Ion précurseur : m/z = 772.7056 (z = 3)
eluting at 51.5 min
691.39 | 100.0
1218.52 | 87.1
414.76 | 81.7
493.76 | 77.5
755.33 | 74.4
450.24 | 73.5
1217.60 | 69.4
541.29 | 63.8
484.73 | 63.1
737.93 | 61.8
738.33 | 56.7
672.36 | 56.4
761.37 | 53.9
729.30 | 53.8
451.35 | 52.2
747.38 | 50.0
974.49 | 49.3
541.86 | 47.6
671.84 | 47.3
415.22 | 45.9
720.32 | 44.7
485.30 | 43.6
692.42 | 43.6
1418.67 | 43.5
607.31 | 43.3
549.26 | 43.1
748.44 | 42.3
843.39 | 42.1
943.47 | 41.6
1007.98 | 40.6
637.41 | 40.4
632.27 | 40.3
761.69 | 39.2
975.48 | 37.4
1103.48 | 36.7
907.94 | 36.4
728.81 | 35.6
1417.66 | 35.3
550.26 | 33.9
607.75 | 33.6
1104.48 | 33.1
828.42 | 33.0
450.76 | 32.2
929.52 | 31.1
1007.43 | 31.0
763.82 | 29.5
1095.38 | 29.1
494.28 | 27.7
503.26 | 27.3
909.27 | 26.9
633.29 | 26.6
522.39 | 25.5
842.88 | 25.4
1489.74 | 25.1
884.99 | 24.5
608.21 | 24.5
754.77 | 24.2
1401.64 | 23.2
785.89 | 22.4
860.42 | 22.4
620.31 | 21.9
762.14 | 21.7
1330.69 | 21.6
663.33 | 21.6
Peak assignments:
- 503.26: y4
- 632.27: y5
- 747.38: y6
- 860.42: y7
- 974.49: y8
- 1103.48: y9
- 1217.60: y10
- 1330.69: y11
- 1417.66: y12
- 549.26: b2
- 620.31: b3
- 691.39: b4
- 828.42: b5
- 414.76: b5 2+
- 450.24: b6 2+
- 493.76: b7 2+
- 607.31: b9 2+
- 671.84: b10 2+
- 728.81: b11 2+
- 785.89: b12 2+
- 842.88: b13 2+
- 1007.43: b16 2+
- 692.42: b4 isotope
- 975.48: y8 isotope
Possible peptides:
1. [TMTpro]-EDAAHASLNENLDEAEQR: 99%
Modifications: a TMTpro tag on the N-terminus
Molecular formula: C88[13C]7H151N27[15N]2O38
Theoretical neutral mass: 2315.0950 Da
Explained intensity: 40%
Bond coverage: 14 of 17
From protein: Uncharacterized protein (KY5_2563, A0A291Q775)
Protein positions: 37-54
Taxon: Streptomyces formicae
Precursor neutral mass: 2315.095 Da

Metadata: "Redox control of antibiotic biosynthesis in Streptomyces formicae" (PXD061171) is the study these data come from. Sample from Streptomyces formicae. The sample: material: whole-cell biomass; medium: SFM agar; time: 5 days growth. Peptides were produced with trypsin as the protease. Instrument: Orbitrap Eclipse (fragmentation by CID). MS2 resolution: low (0.5 m/z tolerance).